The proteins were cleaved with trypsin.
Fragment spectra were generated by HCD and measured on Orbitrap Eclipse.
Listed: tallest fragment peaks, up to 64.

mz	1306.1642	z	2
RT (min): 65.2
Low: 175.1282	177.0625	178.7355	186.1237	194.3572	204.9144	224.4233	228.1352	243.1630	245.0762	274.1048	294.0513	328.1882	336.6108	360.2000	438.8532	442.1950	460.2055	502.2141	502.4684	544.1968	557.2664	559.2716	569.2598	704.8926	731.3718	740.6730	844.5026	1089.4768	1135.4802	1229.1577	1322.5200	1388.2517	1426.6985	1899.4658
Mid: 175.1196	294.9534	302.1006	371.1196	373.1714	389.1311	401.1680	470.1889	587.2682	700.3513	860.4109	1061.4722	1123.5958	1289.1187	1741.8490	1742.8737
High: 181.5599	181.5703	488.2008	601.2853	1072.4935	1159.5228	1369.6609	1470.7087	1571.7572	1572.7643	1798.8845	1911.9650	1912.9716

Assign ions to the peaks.
175.1196 y1; 360.2000 y3; 731.3718 y6; 860.4109 y7; 1072.4935 y9; 1159.5228 y10; 1369.6609 y12; 1470.7087 y13; 1571.7572 y14; 1741.8490 y15; 1798.8845 y16; 1911.9650 y17; 373.1714 b4; 488.2008 b5; 587.2682 b6; 700.3513 b7; 470.1889 b5-H2O; 569.2598 b6-H2O; 1123.5958 b11-H2O; 460.2055 a5; 559.2716 a6; 228.1352 internal GK[Acetyl]; 245.0762 internal ED; 274.1048 internal SGE; 302.1006 internal GED; 328.1882 internal DVI; 389.1311 internal SGED; 401.1680 internal GEDV; 1572.7643 y14 13C; 1912.9716 y17 13C

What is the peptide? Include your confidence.
- VSGEDVIIGK[Acetyl]TTPISPDEEELGQR [confident, 99%]

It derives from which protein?
DNA-directed RNA polymerase II subunit RPB2 (RPB2, P08518), residues 905 to 928.

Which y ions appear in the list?
y1, y3, y6, y7, y9, y10, y12, y13, y14, y15, y16 and y17.

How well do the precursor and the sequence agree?
Theoretical m/z 1306.1585; mass error +4.4 ppm.